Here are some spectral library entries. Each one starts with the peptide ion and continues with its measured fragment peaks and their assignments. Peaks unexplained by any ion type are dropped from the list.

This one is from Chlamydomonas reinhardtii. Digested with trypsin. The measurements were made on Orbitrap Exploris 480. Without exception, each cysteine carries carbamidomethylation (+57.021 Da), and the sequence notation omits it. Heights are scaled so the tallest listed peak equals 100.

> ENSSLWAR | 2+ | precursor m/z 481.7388
158.093 8 y1-NH3
159.092 20 immonium W
175.120 58 y1
226.083 33 b2-H2O
227.066 7 b2-NH3
244.093 14 b2
246.156 54 y2
313.114 7 b3-H2O
400.147 7 b4-H2O
432.236 100 y3
545.320 58 y4
632.353 48 y5
701.374 7 y6-H2O
719.385 65 y6
833.428 6 y7
Reliability: 99%